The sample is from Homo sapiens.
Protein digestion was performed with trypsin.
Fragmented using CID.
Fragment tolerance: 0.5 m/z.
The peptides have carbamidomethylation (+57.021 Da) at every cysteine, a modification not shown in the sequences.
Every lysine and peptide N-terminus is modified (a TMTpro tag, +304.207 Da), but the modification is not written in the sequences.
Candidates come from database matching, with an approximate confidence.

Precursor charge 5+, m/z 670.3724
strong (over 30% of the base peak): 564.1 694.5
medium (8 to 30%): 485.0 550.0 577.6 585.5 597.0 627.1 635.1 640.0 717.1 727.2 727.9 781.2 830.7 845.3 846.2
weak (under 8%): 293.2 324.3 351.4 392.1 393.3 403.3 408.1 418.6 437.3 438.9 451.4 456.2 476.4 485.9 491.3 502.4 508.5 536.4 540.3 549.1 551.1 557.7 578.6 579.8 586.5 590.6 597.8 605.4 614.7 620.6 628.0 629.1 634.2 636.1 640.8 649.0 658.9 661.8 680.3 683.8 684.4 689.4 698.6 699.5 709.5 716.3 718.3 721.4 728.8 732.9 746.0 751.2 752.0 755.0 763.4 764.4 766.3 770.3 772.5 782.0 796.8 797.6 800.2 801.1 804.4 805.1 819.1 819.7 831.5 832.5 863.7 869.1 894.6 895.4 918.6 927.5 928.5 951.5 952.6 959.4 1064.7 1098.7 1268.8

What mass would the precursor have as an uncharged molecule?
3346.826 Da, found by subtracting 1.00728 from the m/z and multiplying the difference by 5.

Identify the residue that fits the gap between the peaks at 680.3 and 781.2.
The spacing comes out at 100.9. That corresponds to threonine (T), residue mass 101.0.

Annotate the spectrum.
564.1: y2
800.2: y4
485.0: y6++
577.6: y8++
627.1: y9++
845.3: y13++
694.5: y16+++
727.2: y17+++
680.3: b3
781.2: b4
830.7: b12++
392.1: a1
801.1: y4 M+1

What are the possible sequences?
1) DMETIGFAVYEVPPELVGQPAVHLK (prob. 99%)

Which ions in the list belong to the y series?
y2, y4, y6, y8, y9, y13, y16 and y17.

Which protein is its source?
Calpain-1 catalytic subunit (CAPN1, P07384), residues 437 to 461.